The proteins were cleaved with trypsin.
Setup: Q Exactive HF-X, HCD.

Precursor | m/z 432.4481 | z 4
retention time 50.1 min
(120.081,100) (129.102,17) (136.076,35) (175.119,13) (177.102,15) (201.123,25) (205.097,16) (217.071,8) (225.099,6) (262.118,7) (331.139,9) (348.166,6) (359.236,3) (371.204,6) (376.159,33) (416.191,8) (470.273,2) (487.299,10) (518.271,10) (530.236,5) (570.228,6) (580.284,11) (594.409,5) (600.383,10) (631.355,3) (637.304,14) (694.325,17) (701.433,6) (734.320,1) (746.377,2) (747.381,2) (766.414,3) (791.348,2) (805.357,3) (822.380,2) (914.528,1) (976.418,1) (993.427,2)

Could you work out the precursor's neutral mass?
Subtract 1.00728 from the m/z and multiply the result by 4: 1725.763 Da.

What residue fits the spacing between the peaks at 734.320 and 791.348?
Here the gap is 57.028, a match for glycine (G) with its residue mass of 57.021.

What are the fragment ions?
| m/z | ion |
|---|---|
| 120.08 | imm(F) |
| 175.12 | y(1) |
| 177.10 | a(2) |
| 205.10 | b(2) |
| 262.12 | b(3) |
| 348.17 | a(4) |
| 376.16 | b(4) |
| 416.19 | y(4)-NH3 |
| 530.24 | b(6) |
| 570.23 | b(7)-NH3 |
| 580.28 | y(5) |
| 637.30 | y(6) |
| 694.33 | y(7) |
| 734.32 | b(8) |
| 791.35 | b(9) |
| 805.36 | y(8)-NH3 |
| 822.38 | y(8) |
| 976.42 | y(10)-NH3 |

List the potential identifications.
- FGGNPGGFGNQGGFGNSR | 99%
Probable co-eluting peptide: GESKKDDEENYLDLFSHK/5 at m/z 431.61, with y(3) 371.20, y(4) 518.27, y(5) 631.36, y(6) 746.38